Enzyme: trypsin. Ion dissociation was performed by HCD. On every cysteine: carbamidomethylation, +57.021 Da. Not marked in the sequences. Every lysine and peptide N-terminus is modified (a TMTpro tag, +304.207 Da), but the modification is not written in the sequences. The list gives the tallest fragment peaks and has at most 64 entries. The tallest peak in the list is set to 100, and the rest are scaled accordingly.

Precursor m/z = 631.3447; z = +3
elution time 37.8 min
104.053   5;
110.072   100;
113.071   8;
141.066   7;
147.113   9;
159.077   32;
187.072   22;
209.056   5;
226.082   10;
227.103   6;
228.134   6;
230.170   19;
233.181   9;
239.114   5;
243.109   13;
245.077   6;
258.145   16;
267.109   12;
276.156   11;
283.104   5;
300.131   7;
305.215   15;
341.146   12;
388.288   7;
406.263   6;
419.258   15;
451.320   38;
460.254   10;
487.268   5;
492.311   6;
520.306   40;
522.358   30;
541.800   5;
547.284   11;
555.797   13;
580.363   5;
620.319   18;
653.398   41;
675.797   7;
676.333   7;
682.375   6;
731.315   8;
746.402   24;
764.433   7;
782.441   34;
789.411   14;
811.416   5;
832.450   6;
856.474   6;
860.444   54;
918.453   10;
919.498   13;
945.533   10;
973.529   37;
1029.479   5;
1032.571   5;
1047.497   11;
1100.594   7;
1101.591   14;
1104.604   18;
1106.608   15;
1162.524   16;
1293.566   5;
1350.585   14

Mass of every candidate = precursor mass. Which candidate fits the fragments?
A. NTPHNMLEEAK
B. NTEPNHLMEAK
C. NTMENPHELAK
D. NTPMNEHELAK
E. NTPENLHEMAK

Answer: E
b and y ions that find a matching peak: 4 for A, 9 for B, 4 for C, 4 for D and 13 for E.

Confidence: near certain
Assigned peaks:
  110.072 immonium H
  860.444 b5
  653.398 y3
  520.306 b2
  451.320 y1
  973.529 b6
  782.441 y4
  522.358 y2
  746.402 b4
  620.319 b8²⁺
  305.215 tag ion
  419.258 b1
  555.797 b7²⁺
  919.498 y5
  341.146 internal PEN
  267.109 internal HE
  547.284 b7-NH3²⁺
  460.254 y5²⁺
  945.533 a6
  764.433 y4-H2O
  228.134 internal NL
  832.450 a5
  227.103 internal PE
  492.311 a2
  104.053 immonium M
  239.114 internal HE-CO